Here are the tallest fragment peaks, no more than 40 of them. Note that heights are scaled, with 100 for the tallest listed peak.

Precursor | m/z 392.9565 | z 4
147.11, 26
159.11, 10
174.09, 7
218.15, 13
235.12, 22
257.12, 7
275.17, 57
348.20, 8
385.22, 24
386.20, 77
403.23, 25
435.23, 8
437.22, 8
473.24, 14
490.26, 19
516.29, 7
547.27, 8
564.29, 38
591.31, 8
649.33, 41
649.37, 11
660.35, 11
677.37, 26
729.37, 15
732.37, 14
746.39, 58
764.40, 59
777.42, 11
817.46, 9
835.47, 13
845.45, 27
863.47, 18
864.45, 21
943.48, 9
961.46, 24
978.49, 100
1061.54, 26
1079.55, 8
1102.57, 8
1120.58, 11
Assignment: NSKPHISVDTSQGAK [confident, 99%]
Mods: none
Elemental formula: C65H109N21O24
Monoisotopic mass: 1567.7954 Da
Share of listed intensity explained: 82%
Bonds covered: 10 of 14
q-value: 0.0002
Protein's organism: Drosophila melanogaster
Fragment annotation:
| m/z | ion |
|---|---|
| 978.49 | b9 |
| 386.20 | y4-17 |
| 764.40 | b7 |
| 746.39 | b7-18 |
| 275.17 | y3 |
| 649.33 | int. PHISVD |
| 564.29 | b5 |
| 1061.54 | b10-18 |
| 147.11 | y1 |
| 677.37 | b6 |
| 403.23 | y4 |
| 961.46 | b9-17 |
| 385.22 | y4-18 |
| 235.12 | int. PH |
| 490.26 | y5 |
| 863.47 | b8 |
| 473.24 | y5-17 |
| 218.15 | y2 |
| 660.35 | b6-17 |
| 649.37 | a6 |
| 1079.55 | b10 |
| 435.23 | int. PHIS |
| 547.27 | b5-17 |
| 348.20 | int. PHI |
| 591.31 | y6 |
| 257.12 | int. QGA |
| 174.09 | a2 |

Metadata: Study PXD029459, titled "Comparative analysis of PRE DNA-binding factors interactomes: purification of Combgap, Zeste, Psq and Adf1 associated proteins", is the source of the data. Sample: Drosophila melanogaster. Sample details: strain: S2 cells; material: nuclear extract; extract: immunoprecipitation eluate. The digesting enzyme was trypsin. Source instrument: Orbitrap Fusion Lumos.